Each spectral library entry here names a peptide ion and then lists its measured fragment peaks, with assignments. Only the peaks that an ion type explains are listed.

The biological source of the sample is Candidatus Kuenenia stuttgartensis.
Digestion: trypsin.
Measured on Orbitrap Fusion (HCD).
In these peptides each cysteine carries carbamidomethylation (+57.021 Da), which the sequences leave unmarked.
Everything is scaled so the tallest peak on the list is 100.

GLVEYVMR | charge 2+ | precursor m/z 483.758
136.0767: 3 Y immonium
143.1189: 51 a_2
158.0935: 2 y_1-NH3
171.1140: 26 b_2
175.1201: 15 y_1
201.1248: 14 int(VE-CO)
203.1230: 1 int(VM-CO)
229.1198: 13 int(VE)
231.1178: 1 int(VM)
235.1456: 2 int(YV-CO)
263.1407: 2 int(YV)
265.1200: 2 int(EY-CO)
270.1830: 7 b_3
289.1348: 10 y_2-NH3
293.1151: 4 int(EY)
306.1614: 9 y_2
371.2313: 1 a_4
374.1736: 2 int(VEY-H2O)
388.2038: 3 y_3-NH3
392.1842: 7 int(VEY)
399.2263: 1 b_4
405.2304: 14 y_3
491.2533: 1 int(VEYV)
551.2684: 3 y_4-NH3
568.2949: 74 y_4
679.3279: 11 y_5-H2O
680.3101: 1 y_5-NH3
697.3384: 100 y_5
778.3973: 1 y_6-H2O
796.4075: 64 y_6
Confidence in the match: 99%